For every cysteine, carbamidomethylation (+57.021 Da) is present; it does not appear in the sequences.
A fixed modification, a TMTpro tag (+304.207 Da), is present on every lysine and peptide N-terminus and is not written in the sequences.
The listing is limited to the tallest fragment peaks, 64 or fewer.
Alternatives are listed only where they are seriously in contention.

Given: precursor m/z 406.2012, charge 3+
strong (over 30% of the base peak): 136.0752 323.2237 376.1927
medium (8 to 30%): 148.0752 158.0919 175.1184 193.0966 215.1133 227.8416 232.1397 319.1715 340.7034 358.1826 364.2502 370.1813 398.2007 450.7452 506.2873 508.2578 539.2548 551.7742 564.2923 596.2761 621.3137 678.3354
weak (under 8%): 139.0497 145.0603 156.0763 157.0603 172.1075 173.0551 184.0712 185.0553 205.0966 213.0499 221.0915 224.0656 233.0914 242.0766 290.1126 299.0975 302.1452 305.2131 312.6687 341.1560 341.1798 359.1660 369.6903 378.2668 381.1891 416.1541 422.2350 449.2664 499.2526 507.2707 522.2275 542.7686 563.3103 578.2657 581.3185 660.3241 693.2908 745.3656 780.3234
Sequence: GGSDGYGSGR 0.99
Modifications: only the fixed ones
Monoisotopic mass: 1215.5805 Da
Matched intensity: 58%
Bonds covered: 7 of 9
From protein: Heterogeneous nuclear ribonucleoproteins A2/B1 (HNRNPA2B1, P22626)
Protein's organism: Homo sapiens
Peak annotations: 136.0752 Imm-Y, 145.0603 int GS, 158.0919 y1-NH3, 173.0551 int DG, 175.1184 y1, 193.0966 int GY-CO, 215.1133 y2-NH3, 221.0915 int GY, 232.1397 y2, 302.1452 y3-NH3, 305.2131 tag ion, 319.1715 y3, 358.1826 y4-H2O, 359.1660 y4-NH3, 376.1927 y4, 506.2873 b3, 522.2275 y5-NH3, 539.2548 y5, 578.2657 y6-H2O, 596.2761 y6, 621.3137 b4, 660.3241 b5-H2O, 678.3354 b5, 693.2908 y7-H2O, 780.3234 y8-H2O

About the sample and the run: Source organism: Homo sapiens. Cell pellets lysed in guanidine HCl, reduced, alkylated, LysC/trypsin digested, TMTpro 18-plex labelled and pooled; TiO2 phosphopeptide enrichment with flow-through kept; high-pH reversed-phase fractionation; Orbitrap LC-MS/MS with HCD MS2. The sample: method: TMTpro 18-plex, Orbitrap HCD MS2. The peptides come from proteins digested with trypsin. For these spectra the fragmentation method was HCD.